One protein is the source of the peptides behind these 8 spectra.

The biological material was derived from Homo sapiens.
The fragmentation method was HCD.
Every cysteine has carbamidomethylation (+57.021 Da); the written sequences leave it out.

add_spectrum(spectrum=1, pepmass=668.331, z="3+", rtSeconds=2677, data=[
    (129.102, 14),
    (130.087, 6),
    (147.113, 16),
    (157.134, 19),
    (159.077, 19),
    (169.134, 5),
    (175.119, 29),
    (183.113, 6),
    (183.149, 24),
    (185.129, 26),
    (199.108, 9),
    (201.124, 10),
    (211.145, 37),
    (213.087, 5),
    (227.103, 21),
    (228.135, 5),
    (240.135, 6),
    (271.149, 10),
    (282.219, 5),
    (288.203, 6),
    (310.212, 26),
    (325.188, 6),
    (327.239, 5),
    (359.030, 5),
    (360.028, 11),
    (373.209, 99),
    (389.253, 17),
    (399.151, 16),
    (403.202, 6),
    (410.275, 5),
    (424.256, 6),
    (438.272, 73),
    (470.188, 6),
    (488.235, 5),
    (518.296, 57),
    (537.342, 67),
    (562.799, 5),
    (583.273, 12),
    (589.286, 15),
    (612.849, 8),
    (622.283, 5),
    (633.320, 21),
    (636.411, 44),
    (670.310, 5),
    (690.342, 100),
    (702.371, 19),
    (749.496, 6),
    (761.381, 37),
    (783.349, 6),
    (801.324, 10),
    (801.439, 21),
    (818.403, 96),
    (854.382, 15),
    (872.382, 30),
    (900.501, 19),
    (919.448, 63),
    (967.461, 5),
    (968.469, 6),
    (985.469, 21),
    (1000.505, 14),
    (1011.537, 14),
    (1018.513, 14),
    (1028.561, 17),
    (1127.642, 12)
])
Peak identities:
- 175.119: y1
- 288.203: y2
- 389.253: y3
- 518.296: y4
- 633.320: y5
- 690.342: y6
- 761.381: y7
- 818.403: y8
- 919.448: y9
- 1018.513: y10
- 185.129: b2
- 403.202: b4
- 872.382: b9
- 985.469: b10
- 1000.505: y10-H2O
- 967.461: b10-H2O
- 157.134: a2
- 159.077: int(TG)
- 183.113: int(VT-H2O)
- 201.124: int(VT)
- 213.087: int(PD)
- 399.151: int(PDGE)
- 470.188: int(PDGEA)
- 583.273: int(PDGEAI)
- 968.469: b10-H2O M+1
Candidate sequences:
1) LAMSPDGEAIVTGAGDETLR (near certain, 99%)

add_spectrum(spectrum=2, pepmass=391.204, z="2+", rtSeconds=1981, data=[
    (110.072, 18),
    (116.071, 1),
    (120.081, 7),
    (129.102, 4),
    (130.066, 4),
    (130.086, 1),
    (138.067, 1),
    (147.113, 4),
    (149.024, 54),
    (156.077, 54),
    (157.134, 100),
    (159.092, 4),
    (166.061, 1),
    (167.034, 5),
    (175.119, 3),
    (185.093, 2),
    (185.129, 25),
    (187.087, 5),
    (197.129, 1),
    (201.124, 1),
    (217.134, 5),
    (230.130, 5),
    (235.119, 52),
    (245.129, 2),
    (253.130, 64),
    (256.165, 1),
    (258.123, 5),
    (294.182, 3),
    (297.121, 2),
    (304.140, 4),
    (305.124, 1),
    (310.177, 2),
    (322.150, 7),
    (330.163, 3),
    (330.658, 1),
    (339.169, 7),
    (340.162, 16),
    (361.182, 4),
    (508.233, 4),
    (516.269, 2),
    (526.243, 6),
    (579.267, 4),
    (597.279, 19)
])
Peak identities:
- 156.077: y1
- 253.130: y2
- 340.162: y3
- 526.243: y4
- 597.279: y5
- 185.129: b2
- 256.165: b3
- 138.067: y1-H2O
- 235.119: y2-H2O
- 322.150: y3-H2O
- 508.233: y4-H2O
- 579.267: y5-H2O
- 157.134: a2
- 185.093: int(SP)
- 230.130: int(AW-CO)
- 258.123: int(AW)
- 110.072: imm H
- 159.092: imm W
Candidate sequences:
1) AIAWSPH (near certain, 98%)

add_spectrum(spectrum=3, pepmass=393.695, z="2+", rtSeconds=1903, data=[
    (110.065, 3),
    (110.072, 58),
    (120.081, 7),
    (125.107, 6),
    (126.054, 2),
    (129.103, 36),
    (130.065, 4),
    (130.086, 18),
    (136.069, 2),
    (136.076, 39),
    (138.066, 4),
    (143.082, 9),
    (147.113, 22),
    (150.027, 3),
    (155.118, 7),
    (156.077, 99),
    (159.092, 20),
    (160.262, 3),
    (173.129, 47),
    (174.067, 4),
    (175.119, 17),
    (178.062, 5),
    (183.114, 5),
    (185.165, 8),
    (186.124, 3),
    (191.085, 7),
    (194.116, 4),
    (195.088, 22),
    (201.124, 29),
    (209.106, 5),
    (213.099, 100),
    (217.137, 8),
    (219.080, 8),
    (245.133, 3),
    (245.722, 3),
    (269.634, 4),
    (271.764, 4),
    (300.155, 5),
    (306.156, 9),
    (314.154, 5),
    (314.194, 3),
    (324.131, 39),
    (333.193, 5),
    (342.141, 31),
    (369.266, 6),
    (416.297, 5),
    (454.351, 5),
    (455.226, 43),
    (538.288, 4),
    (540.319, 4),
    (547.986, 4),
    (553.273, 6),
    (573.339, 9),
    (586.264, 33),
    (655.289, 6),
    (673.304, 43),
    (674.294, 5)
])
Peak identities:
- 156.077: y1
- 213.099: y2
- 342.141: y3
- 455.226: y4
- 586.264: y5
- 673.304: y6
- 201.124: b2
- 138.066: y1-H2O
- 195.088: y2-H2O
- 324.131: y3-H2O
- 655.289: y6-H2O
- 183.114: b2-H2O
- 314.154: b3-H2O
- 173.129: a2
- 191.085: int(SM-CO)
- 217.137: int(ML-CO)
- 219.080: int(SM)
- 245.133: int(ML)
- 300.155: int(LEG)
- 110.072: imm H
Candidate sequences:
1) LSMLEGH (near certain, 99%)

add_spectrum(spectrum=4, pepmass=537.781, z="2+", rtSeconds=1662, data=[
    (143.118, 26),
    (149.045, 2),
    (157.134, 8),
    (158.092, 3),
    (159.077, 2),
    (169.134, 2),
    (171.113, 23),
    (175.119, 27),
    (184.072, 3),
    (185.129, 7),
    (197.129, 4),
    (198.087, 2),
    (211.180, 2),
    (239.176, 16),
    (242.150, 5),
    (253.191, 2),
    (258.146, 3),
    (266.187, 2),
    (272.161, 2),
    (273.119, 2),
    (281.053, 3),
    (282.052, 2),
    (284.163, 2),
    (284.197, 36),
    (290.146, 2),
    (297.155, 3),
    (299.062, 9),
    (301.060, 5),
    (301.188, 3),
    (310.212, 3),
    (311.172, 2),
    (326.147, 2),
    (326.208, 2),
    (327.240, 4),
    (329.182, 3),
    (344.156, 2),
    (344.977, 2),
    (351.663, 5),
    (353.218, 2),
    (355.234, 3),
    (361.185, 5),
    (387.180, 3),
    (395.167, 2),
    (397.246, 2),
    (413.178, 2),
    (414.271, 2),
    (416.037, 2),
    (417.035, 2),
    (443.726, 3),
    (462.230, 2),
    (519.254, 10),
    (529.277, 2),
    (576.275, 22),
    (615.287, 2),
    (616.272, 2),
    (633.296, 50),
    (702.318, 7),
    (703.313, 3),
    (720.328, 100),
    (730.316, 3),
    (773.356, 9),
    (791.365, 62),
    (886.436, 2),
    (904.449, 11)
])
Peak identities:
- 175.119: y1
- 290.146: y2
- 361.185: y3
- 462.230: y4
- 519.254: y5
- 576.275: y6
- 633.296: y7
- 720.328: y8
- 791.365: y9
- 904.449: y10
- 171.113: b2
- 284.197: b3
- 355.234: b4
- 158.092: y1-NH3
- 273.119: y2-NH3
- 344.156: y3-NH3
- 615.287: y7-H2O
- 616.272: y7-NH3
- 702.318: y8-H2O
- 351.663: y8-H2O++
- 773.356: y9-H2O
- 387.180: y9-H2O++
- 886.436: y10-H2O
- 443.726: y10-H2O++
- 266.187: b3-H2O
- 143.118: a2
- 327.240: a4
- 157.134: int(LA-CO)
- 159.077: int(AS)
- 185.129: int(LA)
- 272.161: int(LAS)
- 329.182: int(LASG)
Candidate sequences:
1) GLLASGGGTADR (near certain, 99%)

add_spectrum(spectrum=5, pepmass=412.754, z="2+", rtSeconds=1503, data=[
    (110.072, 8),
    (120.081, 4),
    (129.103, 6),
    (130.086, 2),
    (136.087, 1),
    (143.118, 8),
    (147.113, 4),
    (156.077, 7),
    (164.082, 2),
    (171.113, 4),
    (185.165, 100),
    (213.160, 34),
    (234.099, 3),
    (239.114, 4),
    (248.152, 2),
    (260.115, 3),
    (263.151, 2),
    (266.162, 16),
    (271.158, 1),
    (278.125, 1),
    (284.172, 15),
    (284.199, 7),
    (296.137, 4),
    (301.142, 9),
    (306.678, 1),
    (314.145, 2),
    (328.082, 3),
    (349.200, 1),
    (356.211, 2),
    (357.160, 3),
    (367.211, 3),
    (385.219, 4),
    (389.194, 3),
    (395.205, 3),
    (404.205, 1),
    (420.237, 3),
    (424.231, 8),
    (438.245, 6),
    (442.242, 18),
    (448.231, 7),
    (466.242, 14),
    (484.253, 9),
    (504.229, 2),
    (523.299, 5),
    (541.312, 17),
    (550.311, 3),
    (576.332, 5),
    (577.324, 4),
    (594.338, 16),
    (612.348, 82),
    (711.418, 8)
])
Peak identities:
- 147.113: y1
- 284.172: y2
- 385.219: y3
- 442.242: y4
- 541.312: y5
- 271.158: y5++
- 612.348: y6
- 306.678: y6++
- 711.418: y7
- 356.211: y7++
- 213.160: b2
- 284.199: b3
- 129.103: y1-H2O
- 130.086: y1-NH3
- 266.162: y2-H2O
- 367.211: y3-H2O
- 424.231: y4-H2O
- 523.299: y5-H2O
- 594.338: y6-H2O
- 185.165: a2
- 143.118: int(VA-CO)
- 171.113: int(VA)
- 239.114: int(TH)
- 278.125: int(GTH-H2O)
- 296.137: int(GTH)
- 395.205: int(VGTH)
- 110.072: imm H
Candidate sequences:
1) LVAVGTHK (near certain, 99%)

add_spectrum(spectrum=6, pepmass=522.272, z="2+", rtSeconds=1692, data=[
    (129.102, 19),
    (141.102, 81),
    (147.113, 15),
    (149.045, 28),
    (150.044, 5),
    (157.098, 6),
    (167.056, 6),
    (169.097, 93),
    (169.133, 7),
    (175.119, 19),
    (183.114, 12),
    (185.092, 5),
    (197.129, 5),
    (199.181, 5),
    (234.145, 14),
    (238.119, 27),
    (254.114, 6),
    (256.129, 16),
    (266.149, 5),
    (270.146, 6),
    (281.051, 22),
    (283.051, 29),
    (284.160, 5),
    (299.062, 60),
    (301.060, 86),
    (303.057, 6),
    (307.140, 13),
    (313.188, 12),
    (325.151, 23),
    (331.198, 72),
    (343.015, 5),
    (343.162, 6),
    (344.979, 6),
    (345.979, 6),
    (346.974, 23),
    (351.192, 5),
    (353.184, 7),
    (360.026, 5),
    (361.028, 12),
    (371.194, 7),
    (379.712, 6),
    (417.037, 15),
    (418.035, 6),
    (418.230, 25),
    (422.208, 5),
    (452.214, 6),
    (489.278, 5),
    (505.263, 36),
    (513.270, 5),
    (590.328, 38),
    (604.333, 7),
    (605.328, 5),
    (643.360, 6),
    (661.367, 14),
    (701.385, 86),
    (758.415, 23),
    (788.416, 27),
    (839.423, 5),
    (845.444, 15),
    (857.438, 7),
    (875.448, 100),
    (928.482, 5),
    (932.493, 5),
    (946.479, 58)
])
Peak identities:
- 147.113: y1
- 234.145: y2
- 331.198: y3
- 418.230: y4
- 505.263: y5
- 604.333: y6
- 701.385: y7
- 351.192: y7++
- 788.416: y8
- 875.448: y9
- 946.479: y10
- 169.097: b2
- 256.129: b3
- 343.162: b4
- 129.102: y1-H2O
- 313.188: y3-H2O
- 857.438: y9-H2O
- 928.482: y10-H2O
- 238.119: b3-H2O
- 325.151: b4-H2O
- 422.208: b5-H2O
- 141.102: a2
- 513.270: parent-H2O++
- 157.098: int(SP-CO)
- 169.133: int(PV-CO)
- 185.092: int(SP)
- 197.129: int(PV)
- 266.149: int(SPV-H2O)
- 284.160: int(SPV)
- 371.194: int(SSPV)
Candidate sequences:
1) PASSPVSSPSK (near certain, 99%)

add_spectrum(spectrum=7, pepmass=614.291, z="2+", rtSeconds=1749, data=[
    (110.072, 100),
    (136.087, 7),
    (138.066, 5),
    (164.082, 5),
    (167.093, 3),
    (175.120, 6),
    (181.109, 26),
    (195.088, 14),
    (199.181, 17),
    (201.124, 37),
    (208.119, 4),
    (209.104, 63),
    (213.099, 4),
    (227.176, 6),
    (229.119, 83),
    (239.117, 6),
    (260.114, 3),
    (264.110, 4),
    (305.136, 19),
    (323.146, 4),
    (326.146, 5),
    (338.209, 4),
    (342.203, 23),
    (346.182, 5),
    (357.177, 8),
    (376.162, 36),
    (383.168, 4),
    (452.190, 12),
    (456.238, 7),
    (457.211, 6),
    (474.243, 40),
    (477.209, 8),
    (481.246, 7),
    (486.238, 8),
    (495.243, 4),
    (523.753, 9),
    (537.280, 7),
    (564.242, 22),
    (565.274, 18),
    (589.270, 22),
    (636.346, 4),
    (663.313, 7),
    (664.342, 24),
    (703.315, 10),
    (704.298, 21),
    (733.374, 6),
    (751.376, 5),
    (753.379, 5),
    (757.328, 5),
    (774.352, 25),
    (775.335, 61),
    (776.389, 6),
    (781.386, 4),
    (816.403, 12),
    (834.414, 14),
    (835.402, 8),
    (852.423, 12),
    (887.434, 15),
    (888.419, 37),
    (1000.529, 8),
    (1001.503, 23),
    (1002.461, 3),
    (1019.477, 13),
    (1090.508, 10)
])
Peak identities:
- 376.162: y3
- 477.209: y4
- 564.242: y5
- 663.313: y6
- 776.389: y7
- 1019.477: y9
- 1090.508: y10
- 209.104: b2
- 323.146: b3
- 452.190: b4
- 565.274: b5
- 664.342: b6
- 751.376: b7
- 852.423: b8
- 495.243: b9++
- 523.753: b10++
- 887.434: y8-H2O
- 1002.461: y9-NH3
- 305.136: b3-H2O
- 834.414: b8-H2O
- 835.402: b8-NH3
- 486.238: b9-H2O++
- 181.109: a2
- 537.280: a5
- 636.346: a6
- 167.093: int(HG-CO)
- 195.088: int(HG)
- 326.146: int(STH)
- 342.203: int(ELV)
- 357.177: int(NEL)
- 383.168: int(STHG)
- 110.072: imm H
Candidate sequences:
1) HANELVSTHGY (near certain, 99%)

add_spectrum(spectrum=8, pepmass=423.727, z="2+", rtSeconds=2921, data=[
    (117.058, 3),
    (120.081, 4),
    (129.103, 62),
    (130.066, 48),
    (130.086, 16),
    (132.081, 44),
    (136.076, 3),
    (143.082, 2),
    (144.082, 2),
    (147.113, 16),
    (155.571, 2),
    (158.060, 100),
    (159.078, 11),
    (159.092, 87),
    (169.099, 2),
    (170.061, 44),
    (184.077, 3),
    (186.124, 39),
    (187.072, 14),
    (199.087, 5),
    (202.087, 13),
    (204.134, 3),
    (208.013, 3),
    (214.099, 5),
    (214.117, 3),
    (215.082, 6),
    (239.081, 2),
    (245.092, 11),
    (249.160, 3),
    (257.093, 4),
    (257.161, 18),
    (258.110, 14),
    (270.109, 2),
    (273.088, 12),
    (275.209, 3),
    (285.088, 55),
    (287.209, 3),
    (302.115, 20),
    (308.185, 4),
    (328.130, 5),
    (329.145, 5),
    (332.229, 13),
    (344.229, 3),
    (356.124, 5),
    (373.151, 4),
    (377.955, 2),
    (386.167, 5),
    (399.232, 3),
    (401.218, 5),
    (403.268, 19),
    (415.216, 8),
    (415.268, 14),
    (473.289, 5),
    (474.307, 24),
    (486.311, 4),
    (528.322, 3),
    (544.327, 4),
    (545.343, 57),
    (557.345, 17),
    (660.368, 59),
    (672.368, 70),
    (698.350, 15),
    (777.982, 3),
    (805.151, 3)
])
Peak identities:
- 147.113: y1
- 275.209: y2
- 332.229: y3
- 403.268: y4
- 474.307: y5
- 545.343: y6
- 660.368: y7
- 302.115: b2
- 373.151: b3
- 129.103: y1-H2O
- 130.086: y1-NH3
- 528.322: y6-NH3
- 415.216: parent-NH3++
- 257.161: int(AGK)
- 258.110: int(DAA)
- 329.145: int(DAAA)
- 159.092: imm W
Candidate sequences:
1) WDAAAGKK (near certain, 99%)

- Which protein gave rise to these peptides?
  Fizzy-related protein homolog (FZR1, Q9UM11).

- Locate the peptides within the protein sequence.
  PASSPVSSPSK (33-43), LVAVGTHK (243-250), WDAAAGKK (256-263), LSMLEGH (264-270), AIAWSPH (360-366), GLLASGGGTADR (369-380), HANELVSTHGY (410-420), LAMSPDGEAIVTGAGDETLR (449-468).

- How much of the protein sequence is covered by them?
  84 of 496 residues (17%).